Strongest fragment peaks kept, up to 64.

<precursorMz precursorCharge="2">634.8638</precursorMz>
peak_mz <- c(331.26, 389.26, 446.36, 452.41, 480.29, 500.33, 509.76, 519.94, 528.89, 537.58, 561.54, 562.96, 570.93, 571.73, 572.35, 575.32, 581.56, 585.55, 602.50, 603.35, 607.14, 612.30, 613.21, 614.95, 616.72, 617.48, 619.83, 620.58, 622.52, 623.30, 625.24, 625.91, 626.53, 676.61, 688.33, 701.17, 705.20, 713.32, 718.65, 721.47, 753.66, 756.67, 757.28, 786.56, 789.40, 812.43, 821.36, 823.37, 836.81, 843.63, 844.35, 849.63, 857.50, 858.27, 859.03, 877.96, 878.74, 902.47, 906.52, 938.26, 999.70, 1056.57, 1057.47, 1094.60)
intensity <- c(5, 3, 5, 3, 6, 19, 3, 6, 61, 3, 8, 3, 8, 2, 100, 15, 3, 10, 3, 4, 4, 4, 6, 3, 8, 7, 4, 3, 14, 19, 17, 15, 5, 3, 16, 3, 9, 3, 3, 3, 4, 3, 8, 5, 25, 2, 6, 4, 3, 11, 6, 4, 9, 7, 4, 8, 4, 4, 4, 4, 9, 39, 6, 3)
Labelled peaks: y3 +GVR at 331.26, y4 +D at 446.36, y5 +E at 575.32, y6 +L at 688.33, y7 +T at 789.40, y8 +I at 902.47, y9 +P at 999.70, y9²⁺ at 500.33, y10 +G at 1056.57, y10²⁺ at 528.89, y11²⁺ +L at 585.55, b5 at 480.29, b11 at 1094.60, a5 at 452.41, p-H2O²⁺ at 625.91, y10 13C at 1057.47
First choice: VLGPITLEDGVR
ID confidence: near certain
Mods: none | Formula: C56H97N15O18 | Calculated mass: 1267.7136 Da | Matched intensity: 40% | Cleavages seen: 10 of 11 | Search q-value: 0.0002 | Neutral mass: 1267.713 Da

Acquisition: Species listed for the study: Bathymodiolus thermophilus and Bathymodiolus azoricus. Protease used: trypsin. Low-resolution MS/MS; allow 0.5 m/z on fragment masses.